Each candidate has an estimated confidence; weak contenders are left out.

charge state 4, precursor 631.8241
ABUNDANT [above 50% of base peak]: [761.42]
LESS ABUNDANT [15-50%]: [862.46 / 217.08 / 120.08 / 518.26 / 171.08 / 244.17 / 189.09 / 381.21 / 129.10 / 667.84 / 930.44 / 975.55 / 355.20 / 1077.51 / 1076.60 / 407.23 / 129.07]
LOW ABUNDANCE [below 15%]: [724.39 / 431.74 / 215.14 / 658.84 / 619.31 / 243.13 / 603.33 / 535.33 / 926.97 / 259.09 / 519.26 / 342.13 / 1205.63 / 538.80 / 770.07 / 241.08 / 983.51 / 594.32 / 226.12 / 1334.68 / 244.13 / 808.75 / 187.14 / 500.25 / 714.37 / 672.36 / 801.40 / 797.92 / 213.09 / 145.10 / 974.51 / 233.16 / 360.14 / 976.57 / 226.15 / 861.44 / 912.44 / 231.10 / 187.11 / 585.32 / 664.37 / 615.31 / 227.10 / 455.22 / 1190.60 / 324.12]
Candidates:
1. TDVN[Deamidated]KIEEFLEETLTPEKYPK (0.99)
Modifications: deamidation on N4
Molecular formula: C114H178N24O40
Calculated monoisotopic mass: 2523.2632 Da
Precursor error: +1.6 ppm
Intensity explained: 82%
Observed mass: 2523.267 Da
Assigned peaks: 244.17 y2, 407.23 y3, 535.33 y4, 664.37 y5, 761.42 y6, 381.21 y6²⁺, 862.46 y7, 431.74 y7²⁺, 975.55 y8, 1076.60 y9, 538.80 y9²⁺, 1205.63 y10, 603.33 y10²⁺, 1334.68 y11, 667.84 y11²⁺, 724.39 y12²⁺, 797.92 y13²⁺, 926.97 y15²⁺, 983.51 y16²⁺, 770.07 y19³⁺, 217.08 b2, 672.36 b6, 801.40 b7, 930.44 b8, 1077.51 b9, 1190.60 b10, 129.10 y1-H2O, 226.15 y2-H2O, 594.32 y10-H2O²⁺, 658.84 y11-H2O²⁺, 912.44 b8-H2O, 189.09 a2, 187.14 int TL-CO, 213.09 int ET-H2O, 215.14 int TL, 227.10 int PE, 231.10 int ET, 241.08 int EE-H2O, 243.13 int IE, 244.13 int N[Deamidated]K, 259.09 int EE, 342.13 int EET-H2O, 355.20 int PEK, 360.14 int EET, 518.26 int PEKY, 120.08 Imm-F

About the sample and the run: The sample originates from Homo sapiens. Proteolysis: trypsin. Fragmentation technique: HCD.